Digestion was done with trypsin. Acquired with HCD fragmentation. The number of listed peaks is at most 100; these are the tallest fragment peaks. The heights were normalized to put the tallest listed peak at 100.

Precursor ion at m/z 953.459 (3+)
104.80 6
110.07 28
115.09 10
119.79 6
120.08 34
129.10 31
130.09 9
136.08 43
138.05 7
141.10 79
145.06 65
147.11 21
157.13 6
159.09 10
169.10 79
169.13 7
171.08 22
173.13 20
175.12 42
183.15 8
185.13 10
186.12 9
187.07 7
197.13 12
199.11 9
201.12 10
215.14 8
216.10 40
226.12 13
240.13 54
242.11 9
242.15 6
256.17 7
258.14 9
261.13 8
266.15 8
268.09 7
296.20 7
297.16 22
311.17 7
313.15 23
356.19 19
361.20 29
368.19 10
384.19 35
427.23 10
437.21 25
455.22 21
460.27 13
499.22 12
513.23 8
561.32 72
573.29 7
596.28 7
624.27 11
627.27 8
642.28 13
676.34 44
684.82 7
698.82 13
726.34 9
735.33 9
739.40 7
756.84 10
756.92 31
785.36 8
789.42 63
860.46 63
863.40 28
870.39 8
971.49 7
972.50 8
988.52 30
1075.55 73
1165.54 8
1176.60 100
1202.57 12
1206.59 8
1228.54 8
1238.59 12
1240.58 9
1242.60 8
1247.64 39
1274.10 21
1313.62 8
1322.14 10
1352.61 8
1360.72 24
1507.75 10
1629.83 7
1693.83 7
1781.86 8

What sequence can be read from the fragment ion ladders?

With m/z 953.459 and charge 3+, the precursor has a neutral mass of 2857.355 Da.

For the y series, read from the C-terminus and start from water plus a proton (19.018):
y1 175.12: +156.10 = R
y2 361.20: +186.08 = W
y3 460.27: +99.07 = V
y4 561.32: +101.05 = T
y5 676.34: +115.02 = D
y6 789.42: +113.08 = L/I
y7 860.46: +71.04 = A
y8 988.52: +128.06 = Q
y9 1075.55: +87.03 = S
y10 1176.60: +101.05 = T
y11 1247.64: +71.04 = A
y12 1360.72: +113.08 = L/I
y13 1507.75: +147.03 = M(+15.99)
y14 1693.83: +186.08 = W
The last y ion falls 1164.53 short of MH+, which corresponds to a stretch that the mass alone does not identify

With a proton (1.007) as the starting point, the b ladder from the N-terminus reads:
b2 145.06: +144.05 = possibly G + S (order not shown)
b3 216.10: +71.04 = A
b4 313.15: +97.05 = P
b5 384.19: +71.04 = A
b6 455.22: +71.03 = A

From b 455.22, y 1693.83 and the neutral mass: 710.32 = a stretch that the mass alone does not identify

Result: <gap 144.05>APAA<gap 710.32>WM(+15.99)LATSQALDTVWR, incomplete where a mass is shown. Leu and Ile weigh the same, so both are written L.

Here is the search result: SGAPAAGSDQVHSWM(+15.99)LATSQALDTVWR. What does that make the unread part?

SG weighs 144.053, for the gap of 144.05.
GSDQVHS weighs 710.298, for the gap of 710.32.
Whole peptide: calculated 2857.345 Da, measured 2857.355.

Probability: 0.99
Identified fragments: [(175.12, "y1 +R"), (361.20, "y2 +W"), (460.27, "y3 +V"), (561.32, "y4 +T"), (676.34, "y5 +D"), (789.42, "y6 +L"), (860.46, "y7 +A"), (988.52, "y8 +Q"), (1075.55, "y9 +S"), (1176.60, "y10 +T"), (1247.64, "y11 +A"), (1360.72, "y12 +L"), (1507.75, "y13 +M(+15.99)"), (1693.83, "y14 +W"), (1202.57, "y21++"), (1322.14, "y24++ +PAA"), (145.06, "b2 +SG"), (216.10, "b3 +A"), (313.15, "b4 +P"), (384.19, "b5 +A"), (455.22, "b6 +A"), (971.49, "y8-NH3"), (1629.83, "y14-CH4SO"), (1313.62, "y24-NH3++"), (437.21, "b6-H2O"), (1240.58, "b25-H2O++"), (356.19, "a5"), (427.23, "a6"), (141.10, "int. AP-CO"), (157.13, "int. LA-CO"), (169.10, "int. AP"), (173.13, "int. TV-CO"), (185.13, "int. LA"), (201.12, "int. TV"), (226.12, "int. GAP"), (240.13, "int. APA"), (261.13, "int. M(+15.99)L"), (297.16, "int. GAPA"), (311.17, "int. APAA"), (499.22, "int. PAAGSD"), (110.07, "Imm-H"), (159.09, "Imm-W")]